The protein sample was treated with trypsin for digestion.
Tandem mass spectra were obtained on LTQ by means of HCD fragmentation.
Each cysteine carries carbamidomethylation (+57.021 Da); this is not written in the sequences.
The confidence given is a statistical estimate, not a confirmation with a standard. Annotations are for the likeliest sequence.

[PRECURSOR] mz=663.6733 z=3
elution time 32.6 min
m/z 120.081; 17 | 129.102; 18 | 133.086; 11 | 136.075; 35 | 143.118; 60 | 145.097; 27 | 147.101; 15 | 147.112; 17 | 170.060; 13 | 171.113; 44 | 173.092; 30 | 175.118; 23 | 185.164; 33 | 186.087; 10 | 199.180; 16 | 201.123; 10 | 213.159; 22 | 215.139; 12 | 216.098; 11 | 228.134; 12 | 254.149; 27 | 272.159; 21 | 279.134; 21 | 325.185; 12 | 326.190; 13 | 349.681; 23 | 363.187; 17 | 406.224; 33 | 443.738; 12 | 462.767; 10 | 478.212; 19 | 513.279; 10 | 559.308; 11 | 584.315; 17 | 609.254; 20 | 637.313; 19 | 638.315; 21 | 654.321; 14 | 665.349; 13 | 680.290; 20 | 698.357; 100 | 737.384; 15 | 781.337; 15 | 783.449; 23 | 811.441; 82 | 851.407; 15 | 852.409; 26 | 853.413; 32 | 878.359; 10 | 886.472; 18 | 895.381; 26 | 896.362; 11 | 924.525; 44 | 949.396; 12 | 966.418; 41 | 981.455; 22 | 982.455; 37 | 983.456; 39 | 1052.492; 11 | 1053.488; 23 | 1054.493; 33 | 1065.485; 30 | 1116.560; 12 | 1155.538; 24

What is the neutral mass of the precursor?
Mass (neutral) 1987.998 Da, computed as (m/z − 1.00728) × 3.

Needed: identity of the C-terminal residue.
Lysine [K].

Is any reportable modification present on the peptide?
None to report.

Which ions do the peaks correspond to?
129.102 [y1-H2O], 147.112 [y1], 173.092 [y3-H2O^2+], 349.681 [b6^2+], 363.187 [y3], 406.224 [b7^2+], 462.767 [b8^2+], 478.212 [y4], 513.279 [b4], 584.315 [b5], 609.254 [y5], 680.290 [y6], 698.357 [b6], 781.337 [y7], 783.449 [a7], 811.441 [b7], 851.407 [y16-H2O^2+], 878.359 [y8-NH3], 895.381 [y8], 924.525 [b8], 949.396 [y9-NH3], 966.418 [y9], 1065.485 [y10]

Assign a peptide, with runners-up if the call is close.
- RIENANILVANTAMDTDK (prob. 99%)

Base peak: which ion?
The peak at m/z 698.357 is the ion b6, which here means the first 6 residues (RIENAN), charge 1+.

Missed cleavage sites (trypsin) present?
The peptide has 1, after R1.